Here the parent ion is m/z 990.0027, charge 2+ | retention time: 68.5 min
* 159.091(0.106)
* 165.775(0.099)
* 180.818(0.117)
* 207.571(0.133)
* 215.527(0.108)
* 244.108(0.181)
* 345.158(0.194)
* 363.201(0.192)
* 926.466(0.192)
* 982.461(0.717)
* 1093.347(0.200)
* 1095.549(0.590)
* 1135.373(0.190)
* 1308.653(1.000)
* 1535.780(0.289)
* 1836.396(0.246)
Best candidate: GWTVNLGGVLGGQVYDSTR
Confidence in the match: probable
Molecular formula: C87H135N25O28; Calculated mass: 1977.9908 Da; Cleavages seen: 7 of 18; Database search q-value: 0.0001; Precursor neutral mass: 1977.991 Da
Peak identities:
* 159.091(0.106) W immonium
* 165.775(0.099) ?
* 180.818(0.117) ?
* 207.571(0.133) ?
* 215.527(0.108) ?
* 244.108(0.181) b(2)
* 345.158(0.194) b(3)
* 363.201(0.192) y(3)
* 926.466(0.192) ?
* 982.461(0.717) y(9)
* 1093.347(0.200) ?
* 1095.549(0.590) y(10)
* 1135.373(0.190) ?
* 1308.653(1.000) y(13)
* 1535.780(0.289) y(15)
* 1836.396(0.246) ?

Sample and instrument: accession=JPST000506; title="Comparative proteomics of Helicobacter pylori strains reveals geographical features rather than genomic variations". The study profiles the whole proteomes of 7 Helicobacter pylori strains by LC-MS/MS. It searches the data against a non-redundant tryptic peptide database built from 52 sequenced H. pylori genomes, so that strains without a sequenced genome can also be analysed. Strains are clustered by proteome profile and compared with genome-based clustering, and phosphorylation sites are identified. Experimental condition: organism: Helicobacter pylori. Protease used: trypsin.